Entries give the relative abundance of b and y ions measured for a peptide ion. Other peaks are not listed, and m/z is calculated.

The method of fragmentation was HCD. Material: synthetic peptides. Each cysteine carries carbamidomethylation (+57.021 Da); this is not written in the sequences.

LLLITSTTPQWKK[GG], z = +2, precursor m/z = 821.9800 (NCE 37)
227.175	100	b2
261.156	16	y1
340.259	29	b3
389.251	33	y2
575.330	26	y3
703.389	4	y4
800.441	50	y5
901.489	8	y6
1002.537	4	y7
1089.569	9	y8
1190.616	14	y9
1303.700	6	y10

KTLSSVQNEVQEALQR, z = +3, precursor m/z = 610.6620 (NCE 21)
175.119	7	y1
303.178	11	y2
343.234	3	b3
372.704	19	y6^2+
416.262	14	y3
422.238	14	y7^2+
429.738	8	b8^2+
430.266	1	b4
487.299	22	y4
494.259	62	b9^2+
517.298	3	b5
543.793	27	b10^2+
607.822	19	b11^2+
616.341	43	y5
672.344	13	b12^2+
700.860	1	y12^2+
707.862	10	b13^2+
744.400	100	y6
764.404	4	b14^2+
828.434	5	b15^2+
843.468	24	y7
851.442	2	y15^2+
858.468	8	b8
972.511	4	y8
987.511	33	b9
1086.579	20	b10

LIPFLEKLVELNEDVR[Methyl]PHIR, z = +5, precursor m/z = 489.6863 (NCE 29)
175.119	6	y1
227.175	15	b2
264.505	10	y6^3+
288.203	1	y2
346.719	1	y5^2+
396.254	100	y6^2+
453.767	18	y7^2+
518.288	23	y8^2+
522.315	10	y4
575.310	31	y9^2+
578.000	10	y14^3+
621.015	2	y15^3+
631.852	24	y10^2+
658.709	15	y16^3+
696.373	46	y11^2+
707.732	31	y17^3+
745.907	31	y12^2+
802.449	21	y13^2+
866.497	7	y14^2+
931.018	7	y15^2+